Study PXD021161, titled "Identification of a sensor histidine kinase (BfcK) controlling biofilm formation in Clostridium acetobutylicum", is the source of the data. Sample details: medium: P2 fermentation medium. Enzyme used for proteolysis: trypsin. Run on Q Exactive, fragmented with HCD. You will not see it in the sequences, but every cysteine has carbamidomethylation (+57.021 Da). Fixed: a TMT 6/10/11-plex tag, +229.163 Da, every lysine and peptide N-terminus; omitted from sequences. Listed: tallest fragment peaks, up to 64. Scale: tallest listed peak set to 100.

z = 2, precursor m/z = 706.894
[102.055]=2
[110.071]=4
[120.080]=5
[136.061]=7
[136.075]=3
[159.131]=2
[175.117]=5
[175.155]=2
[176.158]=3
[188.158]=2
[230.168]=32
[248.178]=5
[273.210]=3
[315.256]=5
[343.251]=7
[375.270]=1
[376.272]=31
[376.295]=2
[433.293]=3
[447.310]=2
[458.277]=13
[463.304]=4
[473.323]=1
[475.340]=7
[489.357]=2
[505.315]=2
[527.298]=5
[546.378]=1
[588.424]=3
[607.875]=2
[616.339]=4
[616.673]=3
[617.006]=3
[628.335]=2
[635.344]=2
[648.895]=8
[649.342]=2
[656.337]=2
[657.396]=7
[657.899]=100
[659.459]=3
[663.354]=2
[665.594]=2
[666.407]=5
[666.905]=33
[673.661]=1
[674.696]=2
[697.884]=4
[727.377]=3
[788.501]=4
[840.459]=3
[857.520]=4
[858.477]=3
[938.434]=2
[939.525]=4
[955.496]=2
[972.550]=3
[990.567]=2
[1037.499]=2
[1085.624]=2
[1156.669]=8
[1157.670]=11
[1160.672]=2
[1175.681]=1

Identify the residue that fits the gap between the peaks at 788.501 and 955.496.
The difference is 166.995, which corresponds to serine (S) with phosphorylation, residue mass 166.998.

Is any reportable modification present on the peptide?
Yes. Present: phosphorylation on S3.

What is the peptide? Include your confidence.
IDS[Phospho]EALVK [near certain, 99%]

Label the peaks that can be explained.
imm(E) = 102.06, tag ion = 230.17, a1 = 315.26, b1 = 343.25, y1 = 376.27, b2 = 458.28, y2 = 475.34, b3-H3PO4 = 527.30, y3 = 588.42, b4-H3PO4 = 656.34, p-H3PO4++ = 657.90, y4 = 659.46, p-H2O++ = 697.88, b5-H3PO4 = 727.38, y5 = 788.50, b6-H3PO4 = 840.46, y6-H3PO4 = 857.52, b6 = 938.43, b7-H3PO4 = 939.53, y6 = 955.50, y7-H3PO4 = 972.55, b7 = 1037.50

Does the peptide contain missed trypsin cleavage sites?
Zero.

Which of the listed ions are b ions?
b1, b2, b6 and b7.